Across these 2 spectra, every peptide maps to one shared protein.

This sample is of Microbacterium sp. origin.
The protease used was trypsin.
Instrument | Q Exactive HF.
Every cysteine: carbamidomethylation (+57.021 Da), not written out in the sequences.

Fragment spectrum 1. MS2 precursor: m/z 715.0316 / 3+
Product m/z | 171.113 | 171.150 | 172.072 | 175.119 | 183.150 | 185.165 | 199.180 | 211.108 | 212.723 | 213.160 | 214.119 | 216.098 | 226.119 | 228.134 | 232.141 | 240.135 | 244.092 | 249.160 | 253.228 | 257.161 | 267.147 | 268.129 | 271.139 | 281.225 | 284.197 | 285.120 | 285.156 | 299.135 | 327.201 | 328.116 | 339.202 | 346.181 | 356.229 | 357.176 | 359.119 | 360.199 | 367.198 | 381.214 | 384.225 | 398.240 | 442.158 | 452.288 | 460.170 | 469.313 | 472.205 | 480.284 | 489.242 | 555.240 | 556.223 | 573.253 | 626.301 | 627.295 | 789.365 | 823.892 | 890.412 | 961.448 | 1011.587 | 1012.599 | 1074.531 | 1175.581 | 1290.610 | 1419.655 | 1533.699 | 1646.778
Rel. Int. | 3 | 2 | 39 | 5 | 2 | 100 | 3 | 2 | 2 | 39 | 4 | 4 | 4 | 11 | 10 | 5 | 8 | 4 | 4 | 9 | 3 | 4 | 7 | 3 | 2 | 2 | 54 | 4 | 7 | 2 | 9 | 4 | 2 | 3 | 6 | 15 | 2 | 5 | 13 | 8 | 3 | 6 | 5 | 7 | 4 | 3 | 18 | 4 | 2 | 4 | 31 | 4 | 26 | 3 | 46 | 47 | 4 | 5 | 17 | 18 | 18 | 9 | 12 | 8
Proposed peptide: LVNGILNEDTLATYHEQGR, firm
What each peak is:
175.12: y1
232.14: y2
360.20: y3
489.24: y4
626.30: y5
789.37: y6
890.41: y7
961.45: y8
1074.53: y9
1175.58: y10
1290.61: y11
1419.66: y12
1533.70: y13
1646.78: y14
823.89: y14++
213.16: b2
327.20: b3
384.23: b4
367.20: b4-NH3
480.28: b5-NH3
185.17: a2
356.23: a4
171.11: int. GI
172.07: int. NG
214.12: int. VN
216.10: int. NE-CO
228.13: int. LN
244.09: int. NE
271.14: int. VNG
284.20: int. GIL
285.16: int. NGI
357.18: int. LNE
359.12: int. NED
398.24: int. NGIL
460.17: int. NEDT
472.21: int. LNED

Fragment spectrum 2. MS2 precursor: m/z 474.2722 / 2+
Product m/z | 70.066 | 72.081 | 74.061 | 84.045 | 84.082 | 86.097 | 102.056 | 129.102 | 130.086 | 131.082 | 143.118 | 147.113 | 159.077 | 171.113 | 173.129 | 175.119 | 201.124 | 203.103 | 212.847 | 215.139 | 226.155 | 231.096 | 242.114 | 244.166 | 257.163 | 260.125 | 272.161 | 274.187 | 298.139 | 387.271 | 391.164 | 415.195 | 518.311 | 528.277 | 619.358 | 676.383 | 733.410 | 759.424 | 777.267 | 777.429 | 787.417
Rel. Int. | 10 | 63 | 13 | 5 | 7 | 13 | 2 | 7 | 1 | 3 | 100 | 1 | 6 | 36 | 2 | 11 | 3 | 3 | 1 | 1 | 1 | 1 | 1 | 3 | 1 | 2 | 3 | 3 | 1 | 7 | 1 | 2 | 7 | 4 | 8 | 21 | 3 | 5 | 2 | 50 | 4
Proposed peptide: AVTGTMLVR, firm
What each peak is:
175.12: y1
274.19: y2
387.27: y3
518.31: y4
619.36: y5
676.38: y6
777.43: y7
171.11: b2
272.16: b3
257.16: y2-NH3
759.42: y7-H2O
143.12: a2
244.17: a3
131.08: int. TG-CO
159.08: int. TG
173.13: int. VT-CO
201.12: int. VT
242.11: int. TGT-H2O
260.13: int. TGT
391.16: int. TGTM
72.08: immonium V
74.06: immonium T
86.10: immonium L/I

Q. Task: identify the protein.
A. Argininosuccinate synthase (argG, A0ACD4B6H0, Microbacterium maritypicum).

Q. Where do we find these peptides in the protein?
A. AVTGTMLVR (108-116), LVNGILNEDTLATYHEQGR (307-325).

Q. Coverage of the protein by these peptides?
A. The peptides include 28 of the 481 residues of the protein (6%).